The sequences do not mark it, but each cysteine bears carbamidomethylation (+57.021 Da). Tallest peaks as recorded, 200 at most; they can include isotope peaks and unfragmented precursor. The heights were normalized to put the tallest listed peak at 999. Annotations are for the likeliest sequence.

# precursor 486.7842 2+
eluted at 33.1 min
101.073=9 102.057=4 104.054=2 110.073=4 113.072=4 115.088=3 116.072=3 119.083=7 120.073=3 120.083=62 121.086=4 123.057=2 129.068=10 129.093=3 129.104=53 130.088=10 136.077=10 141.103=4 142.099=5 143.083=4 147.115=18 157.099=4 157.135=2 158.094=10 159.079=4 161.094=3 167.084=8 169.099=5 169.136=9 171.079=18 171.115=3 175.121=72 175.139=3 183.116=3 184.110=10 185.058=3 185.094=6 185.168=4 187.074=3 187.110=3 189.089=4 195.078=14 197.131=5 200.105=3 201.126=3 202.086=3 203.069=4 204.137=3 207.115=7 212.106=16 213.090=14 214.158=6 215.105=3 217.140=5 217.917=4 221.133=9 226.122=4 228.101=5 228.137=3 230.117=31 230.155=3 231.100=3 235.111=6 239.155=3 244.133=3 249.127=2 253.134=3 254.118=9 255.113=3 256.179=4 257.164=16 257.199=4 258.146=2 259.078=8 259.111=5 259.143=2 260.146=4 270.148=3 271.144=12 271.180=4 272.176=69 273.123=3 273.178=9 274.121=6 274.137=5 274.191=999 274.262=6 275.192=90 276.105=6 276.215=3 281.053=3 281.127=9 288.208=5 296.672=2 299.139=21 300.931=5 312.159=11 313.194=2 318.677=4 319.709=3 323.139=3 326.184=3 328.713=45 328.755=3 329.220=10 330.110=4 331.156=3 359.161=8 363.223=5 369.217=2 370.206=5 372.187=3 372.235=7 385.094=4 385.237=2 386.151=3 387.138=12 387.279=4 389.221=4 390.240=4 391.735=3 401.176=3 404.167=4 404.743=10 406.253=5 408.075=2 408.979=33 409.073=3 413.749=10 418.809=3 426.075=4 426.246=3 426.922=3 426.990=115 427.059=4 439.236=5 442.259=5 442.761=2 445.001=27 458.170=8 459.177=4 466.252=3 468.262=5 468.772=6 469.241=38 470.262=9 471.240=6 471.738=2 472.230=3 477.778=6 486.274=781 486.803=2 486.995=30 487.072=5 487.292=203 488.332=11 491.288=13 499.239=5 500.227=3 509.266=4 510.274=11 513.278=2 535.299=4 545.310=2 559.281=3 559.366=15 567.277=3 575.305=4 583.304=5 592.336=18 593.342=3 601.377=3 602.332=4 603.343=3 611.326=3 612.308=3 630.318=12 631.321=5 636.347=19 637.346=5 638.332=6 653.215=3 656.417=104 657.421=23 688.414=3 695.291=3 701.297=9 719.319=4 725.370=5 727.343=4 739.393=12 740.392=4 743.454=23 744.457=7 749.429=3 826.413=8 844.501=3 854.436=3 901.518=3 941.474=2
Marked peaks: 101.073 a2 | 129.068 b2 | 158.094 y1-NH3 | 175.121 y1 | 212.106 b3-H2O | 230.117 b3 | 271.180 y2-NH3 | 288.208 y2 | 299.139 b4-H2O | 319.709 y6-H2O^2 | 328.713 y6^2 | 363.223 y7-H2O^2 | 387.279 y3 | 413.749 y8-H2O^2 | 442.259 y9-H2O^2 | 442.761 y9-H2O^2 isotope | 477.778 parent-H2O^2 | 559.366 y5 | 656.417 y6 | 657.421 y6 isotope | 743.454 y7 | 744.457 y7 isotope | 844.501 y8 | 901.518 y9
Sequence: AGTSPATVIR, probability 90%
PTMs: none | Elemental formula: C41H73N13O14 | Mass error: +14.2 ppm | Cleavages seen: 8 of 9 | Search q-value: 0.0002 | Taxon: Carnobacterium maltaromaticum | Measured neutral mass: 971.554 Da | Order not shown by the fragments: A6-T7
Probable second peptide in the scan: QM[Oxidation]QLSDFTTDKK, 3+, precursor 486.58. Ions: 147.115 y1 | 276.105 b2 | 390.240 y3 | 404.167 b3 | 491.288 y4 | 592.336 y5 | 854.436 y7 | 941.474 y8

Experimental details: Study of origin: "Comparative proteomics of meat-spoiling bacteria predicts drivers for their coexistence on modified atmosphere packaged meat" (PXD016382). Sample details: material: bacterial cells; medium: meat simulation medium; time: exponential growth phase. Digested with trypsin. Peptides were fragmented with HCD and the spectra were recorded on Q Exactive HF-X.